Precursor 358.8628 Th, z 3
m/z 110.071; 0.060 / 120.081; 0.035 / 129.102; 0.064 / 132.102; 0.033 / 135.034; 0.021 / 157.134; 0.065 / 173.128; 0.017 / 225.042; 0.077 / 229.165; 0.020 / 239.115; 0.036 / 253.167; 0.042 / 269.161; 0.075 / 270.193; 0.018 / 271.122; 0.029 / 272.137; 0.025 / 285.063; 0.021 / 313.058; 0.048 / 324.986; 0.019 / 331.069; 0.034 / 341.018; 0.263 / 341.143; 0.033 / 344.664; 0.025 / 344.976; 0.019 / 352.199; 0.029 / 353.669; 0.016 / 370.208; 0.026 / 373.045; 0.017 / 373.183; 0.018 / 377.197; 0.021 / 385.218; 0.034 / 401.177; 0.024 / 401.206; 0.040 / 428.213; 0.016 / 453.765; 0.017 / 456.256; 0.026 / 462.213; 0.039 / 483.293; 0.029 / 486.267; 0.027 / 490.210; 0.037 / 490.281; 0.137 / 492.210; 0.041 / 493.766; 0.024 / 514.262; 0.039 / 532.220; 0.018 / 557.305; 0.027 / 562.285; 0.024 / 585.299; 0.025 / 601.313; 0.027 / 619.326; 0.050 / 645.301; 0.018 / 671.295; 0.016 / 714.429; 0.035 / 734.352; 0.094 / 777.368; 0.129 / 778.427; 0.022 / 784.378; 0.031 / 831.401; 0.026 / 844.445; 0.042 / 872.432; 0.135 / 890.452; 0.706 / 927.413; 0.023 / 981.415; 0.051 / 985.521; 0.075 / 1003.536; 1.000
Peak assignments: y1 (132.102) | a2 (157.134) | internal LR (270.193) | internal RD (272.137) | internal LRD (385.218) | internal RDE (401.177) | b7-17^2 (428.213) | b4 (456.256) | y4 (490.281) | internal LRDE (514.262) | internal RDEM (532.220) | a5 (557.305) | b5 (585.299) | y5-18 (601.313) | y5 (619.326) | y6 (734.352) | y7 (890.452) | y8-18 (985.521) | y8 (1003.536)
Best match: ALRDEMRAL (confidence 0.65); else LRDEMRALA (confidence 0.35)
More than one sequence is compatible with the scan.

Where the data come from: Sample origin: Homo sapiens. Sample details: material: primary tumor tissue (colon); clinical group: colorectal adenocarcinoma; extract: HLA class I peptides (W6/32 immunoprecipitation). The peptides were measured without protease digestion. Source instrument: Orbitrap Ascend.